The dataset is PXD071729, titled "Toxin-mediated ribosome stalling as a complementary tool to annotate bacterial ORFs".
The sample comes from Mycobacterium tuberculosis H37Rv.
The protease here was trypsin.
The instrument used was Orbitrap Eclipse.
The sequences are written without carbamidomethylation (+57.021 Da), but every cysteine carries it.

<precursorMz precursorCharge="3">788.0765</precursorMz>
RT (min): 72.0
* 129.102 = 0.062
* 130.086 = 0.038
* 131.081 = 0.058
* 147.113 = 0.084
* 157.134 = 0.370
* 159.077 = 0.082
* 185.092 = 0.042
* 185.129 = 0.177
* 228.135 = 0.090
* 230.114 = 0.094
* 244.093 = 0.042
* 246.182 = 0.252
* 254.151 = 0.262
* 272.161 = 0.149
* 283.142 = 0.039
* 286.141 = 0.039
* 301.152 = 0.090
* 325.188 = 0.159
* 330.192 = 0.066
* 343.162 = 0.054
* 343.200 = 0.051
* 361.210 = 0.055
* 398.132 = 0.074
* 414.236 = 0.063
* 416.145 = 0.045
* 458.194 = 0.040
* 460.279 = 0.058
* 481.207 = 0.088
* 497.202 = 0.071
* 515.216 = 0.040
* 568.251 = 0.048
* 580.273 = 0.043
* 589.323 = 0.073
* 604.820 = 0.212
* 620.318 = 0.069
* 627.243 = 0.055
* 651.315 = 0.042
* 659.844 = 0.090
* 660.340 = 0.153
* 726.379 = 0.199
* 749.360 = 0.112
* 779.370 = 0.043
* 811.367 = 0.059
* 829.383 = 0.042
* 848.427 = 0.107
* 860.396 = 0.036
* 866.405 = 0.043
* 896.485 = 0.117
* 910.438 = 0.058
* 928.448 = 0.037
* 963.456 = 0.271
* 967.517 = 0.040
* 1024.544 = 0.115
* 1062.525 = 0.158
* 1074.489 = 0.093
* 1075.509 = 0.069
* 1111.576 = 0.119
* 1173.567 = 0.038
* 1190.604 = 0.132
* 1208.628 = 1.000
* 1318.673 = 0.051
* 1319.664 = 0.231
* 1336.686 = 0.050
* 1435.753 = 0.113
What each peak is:
147.113	y1 +K
246.182	y2 +V
361.210	y3 +D
460.279	y4 +V
589.323	y5 +E
726.379	y6 +H
896.485	y8 +GI
967.517	y9 +A
1024.544	y10 +G
1111.576	y11 +S
1208.628	y12 +P
604.820	y12²⁺
1336.686	y13 +Q
1435.753	y14 +V
185.129	b2 +AL
272.161	b3 +S
343.200	b4 +A
414.236	b5 +A
129.102	y1-H2O
130.086	y1-NH3
1318.673	y13-H2O
1319.664	y13-NH3
659.844	y13-H2O²⁺
660.340	y13-NH3²⁺
254.151	b3-H2O
325.188	b4-H2O
811.367	b10-NH3
910.438	b11-NH3
157.134	a2
131.081	internal-SA-CO
159.077	internal-SA
185.092	internal-PS
228.135	internal-VQ
230.114	internal-SAA
244.093	internal-GDA
286.141	internal-DAV
343.162	internal-GDAV
481.207	internal-HEVD
Best candidate: ALSAAGNGDAVVQPSGAGIHEVDVK [fairly confident, 90%]
Precursor error: +6.4 ppm
Cleavages seen: 17 of 24
From protein: Uncharacterized protein Rv0814c (sseC2, P0CG95)
Location: 74-98
Residues the ladder does not order: A1-L2, G6-V11, G18-I19